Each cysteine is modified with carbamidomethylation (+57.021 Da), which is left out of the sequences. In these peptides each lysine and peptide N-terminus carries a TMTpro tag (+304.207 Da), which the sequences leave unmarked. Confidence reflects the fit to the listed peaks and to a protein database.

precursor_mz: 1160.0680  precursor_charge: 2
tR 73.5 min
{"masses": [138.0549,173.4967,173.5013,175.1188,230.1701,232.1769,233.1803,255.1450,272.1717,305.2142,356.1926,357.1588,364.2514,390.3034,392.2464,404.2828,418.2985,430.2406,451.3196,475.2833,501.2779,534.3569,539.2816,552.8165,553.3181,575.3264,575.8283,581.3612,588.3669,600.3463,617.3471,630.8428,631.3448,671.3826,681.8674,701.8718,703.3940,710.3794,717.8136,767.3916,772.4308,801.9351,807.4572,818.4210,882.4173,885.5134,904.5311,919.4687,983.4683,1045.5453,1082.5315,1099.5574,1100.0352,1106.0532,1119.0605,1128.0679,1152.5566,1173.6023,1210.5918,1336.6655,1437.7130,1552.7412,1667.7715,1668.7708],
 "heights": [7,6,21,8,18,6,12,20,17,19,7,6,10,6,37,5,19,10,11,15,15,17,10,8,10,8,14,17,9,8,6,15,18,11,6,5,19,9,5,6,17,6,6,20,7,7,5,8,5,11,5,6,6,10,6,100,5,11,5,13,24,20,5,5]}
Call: SM(+15.99)IDDTYQCLTAVAGTPR (confident, 99%)
PTMs: oxidation on M2
Formula: C91[13C]7H160N24[15N]2O34S2
Monoisotopic mass: 2318.1207 Da
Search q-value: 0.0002
From protein: Neurochondrin (Ncdn, O35095)
Peak identities: {"y1+": 175.12, "y2-NH3+": 255.15, "y2+": 272.17, "cleaved tag": 305.21, "y3-NH3+": 356.19, "a1+": 364.25, "b1+": 392.25, "y4+": 430.24, "b2-CH4SO+": 475.28, "y5+": 501.28, "b2+": 539.28, "b3-CH4SO+": 588.37, "y6+": 600.35, "y7+": 671.38, "b4-CH4SO+": 703.39, "b4+": 767.39, "y8+": 772.43, "b5-CH4SO+": 818.42, "b5+": 882.42, "y9+": 885.51, "b6-CH4SO+": 919.47, "b6+": 983.47, "y10+": 1045.55, "b7-CH4SO+": 1082.53, "p-CH4SO++": 1128.07, "y11+": 1173.60, "b8-CH4SO+": 1210.59, "y12+": 1336.67, "y13+": 1437.71, "y14+": 1552.74, "y15+": 1667.77, "y15+ iso1": 1668.77}

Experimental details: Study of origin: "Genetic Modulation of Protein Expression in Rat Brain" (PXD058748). organism=Rattus norvegicus. Sample details: material: whole brain. The peptides come from proteins digested with trypsin. Measured on Orbitrap Fusion (HCD).